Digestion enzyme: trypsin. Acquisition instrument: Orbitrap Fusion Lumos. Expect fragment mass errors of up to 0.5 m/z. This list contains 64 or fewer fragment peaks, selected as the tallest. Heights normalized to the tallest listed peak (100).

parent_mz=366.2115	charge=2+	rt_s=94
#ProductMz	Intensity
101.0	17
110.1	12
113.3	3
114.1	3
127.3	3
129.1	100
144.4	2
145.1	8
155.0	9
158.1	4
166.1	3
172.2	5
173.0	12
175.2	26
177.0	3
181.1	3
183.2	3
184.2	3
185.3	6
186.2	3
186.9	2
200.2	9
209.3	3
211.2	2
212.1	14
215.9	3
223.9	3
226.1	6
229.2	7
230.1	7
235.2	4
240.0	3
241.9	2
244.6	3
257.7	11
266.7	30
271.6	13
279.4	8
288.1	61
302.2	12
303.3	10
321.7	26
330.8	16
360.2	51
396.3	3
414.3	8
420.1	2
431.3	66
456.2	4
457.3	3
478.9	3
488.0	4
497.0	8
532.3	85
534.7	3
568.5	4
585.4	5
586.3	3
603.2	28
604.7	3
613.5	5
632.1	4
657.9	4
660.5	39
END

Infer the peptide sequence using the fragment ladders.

The precursor's neutral mass is 730.408 Da, given m/z 366.2115 and charge 2+.

Beginning at water plus a proton (19.018), read the y ions from the C-terminus:
y1 175.2: +156.2 = R
y3 360.2: +185.0 = a gap, perhaps A + N, or G + K/Q
y4 431.3: +71.1 = A
y5 532.3: +101.0 = T
y6 603.2: +70.9 = A
y7 660.5: +57.3 = G
Gap between the last y ion and the whole peptide (MH+): 70.9 = A

From a start of one proton (1.007), the b ions read from the N-terminal end:
b? 129.1: +128.1 = a gap, perhaps K/Q, or A + G
b? 200.2: +71.1 = A

Combined: AGATA<gap 185.0>R. These steps give only the mass of each gap.

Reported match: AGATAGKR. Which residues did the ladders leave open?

185.0: GK, 185.116 by calculation
The whole peptide comes to 730.409 Da, against 730.408 measured.

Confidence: 0.99
Ion assignments:
ion	m/z
a2+	101.0
b2+	129.1
y1-NH3+	158.1
a3+	172.2
y1+	175.2
b3+	200.2
y5++	266.7
b7++	279.4
y6++	302.2
y7++	330.8
y3+	360.2
y4-NH3+	414.3
y4+	431.3
y5+	532.3
y6-H2O+	585.4
y6+	603.2
y7+	660.5